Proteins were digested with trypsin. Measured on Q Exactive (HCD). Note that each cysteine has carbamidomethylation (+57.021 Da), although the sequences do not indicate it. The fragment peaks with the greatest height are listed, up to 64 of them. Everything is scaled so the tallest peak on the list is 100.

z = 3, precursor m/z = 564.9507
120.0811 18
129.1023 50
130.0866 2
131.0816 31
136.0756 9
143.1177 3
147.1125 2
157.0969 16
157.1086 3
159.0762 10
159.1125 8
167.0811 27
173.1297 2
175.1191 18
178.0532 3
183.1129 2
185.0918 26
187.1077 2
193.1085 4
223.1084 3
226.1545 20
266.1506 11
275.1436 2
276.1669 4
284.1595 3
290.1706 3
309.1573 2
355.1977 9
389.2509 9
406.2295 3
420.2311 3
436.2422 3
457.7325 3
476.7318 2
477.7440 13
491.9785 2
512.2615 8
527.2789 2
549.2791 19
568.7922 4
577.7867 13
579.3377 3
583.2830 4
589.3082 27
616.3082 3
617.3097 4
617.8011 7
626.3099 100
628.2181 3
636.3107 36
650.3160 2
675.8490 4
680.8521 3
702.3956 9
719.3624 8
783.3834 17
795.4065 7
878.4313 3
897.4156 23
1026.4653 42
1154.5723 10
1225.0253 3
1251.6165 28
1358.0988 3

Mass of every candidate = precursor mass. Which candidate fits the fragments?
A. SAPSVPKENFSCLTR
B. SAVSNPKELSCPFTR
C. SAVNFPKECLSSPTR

A fits best.

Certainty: almost certain
Fragment annotation: 120.0811 Imm-F, 131.0816 a(2), 157.0969 int. PS-CO, 157.1086 y(1)-H2O, 159.0762 b(2), 159.1125 int. SV-CO, 167.0811 int. PS-H2O, 175.1191 y(1), 185.0918 int. PS, 187.1077 int. SV, 226.1545 int. PK, 266.1506 int. PSV-H2O, 275.1436 y(4)^2+, 276.1669 y(2), 284.1595 int. PSV, 355.1977 int. PKE, 389.2509 y(3), 512.2615 y(13)^3+, 549.2791 y(4), 577.7867 y(9)^2+, 616.3082 int. PKENF, 617.3097 y(10)-H2O^2+, 617.8011 y(10)-NH3^2+, 626.3099 y(10)^2+, 636.3107 y(5), 675.8490 y(11)^2+, 719.3624 y(12)^2+, 783.3834 y(6), 897.4156 y(7), 1026.4653 y(8), 1154.5723 y(9), 1251.6165 y(10)